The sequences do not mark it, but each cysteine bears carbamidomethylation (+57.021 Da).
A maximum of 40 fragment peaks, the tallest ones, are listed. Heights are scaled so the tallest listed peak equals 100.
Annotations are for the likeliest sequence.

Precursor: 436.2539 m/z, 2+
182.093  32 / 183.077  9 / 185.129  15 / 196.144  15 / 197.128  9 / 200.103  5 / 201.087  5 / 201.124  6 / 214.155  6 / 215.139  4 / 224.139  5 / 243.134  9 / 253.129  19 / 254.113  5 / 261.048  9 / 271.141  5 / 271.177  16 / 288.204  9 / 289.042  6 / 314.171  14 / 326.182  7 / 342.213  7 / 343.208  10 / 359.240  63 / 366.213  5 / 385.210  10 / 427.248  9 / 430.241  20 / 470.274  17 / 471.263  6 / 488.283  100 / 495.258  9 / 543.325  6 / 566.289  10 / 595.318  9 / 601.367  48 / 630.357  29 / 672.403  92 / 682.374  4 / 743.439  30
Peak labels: 288.20 (y2+), 359.24 (y3+), 488.28 (y4+), 601.37 (y5+), 672.40 (y6+), 743.44 (y7+), 200.10 (b2+), 271.14 (b3+), 271.18 (y2-NH3+), 342.21 (y3-NH3+), 470.27 (y4-H2O+), 182.09 (b2-H2O+), 183.08 (b2-NH3+), 253.13 (b3-H2O+), 254.11 (b3-NH3+), 366.21 (b4-H2O+), 495.26 (b5-H2O+), 566.29 (b6-H2O+), 427.25 (p-H2O++), 185.13 (internal AL), 201.09 (internal EA), 215.14 (internal LE-CO), 243.13 (internal LE), 314.17 (internal ALE), 385.21 (internal AALE)
Leading candidate: QAALEAIR - confident
PTMs: none | Mass error: +1.1 ppm | Share of listed intensity explained: 79% | Backbone bonds with an ion: 6 of 7 | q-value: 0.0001 | Source protein: Cilia- and flagella-associated protein 45 (LMXM_10_1150, E9ANC5) | Position in protein: 448-455 | Protein's organism: Leishmania mexicana | Neutral mass: 870.493 Da

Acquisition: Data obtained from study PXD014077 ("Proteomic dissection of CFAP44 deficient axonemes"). Taxonomy: Leishmania mexicana MHOM/GT/2001/U1103. Promastigotes extracted with 1% octylglucoside, then 1M NaCl; flagellar skeletons purified by sucrose gradient centrifugation; FASP tryptic digestion; LC-MS/MS on Q Exactive; label-free quantitation (SINQ). The sample: strain: MHOM/GT/2001/U1103 Cas9 T7; material: flagellar skeletons (axonemes) of promastigotes; genotype: parental (Cas9 T7); extract: detergent- and salt-insoluble flagellar skeleton fraction. Protein cleavage by trypsin. Setup: Q Exactive, HCD.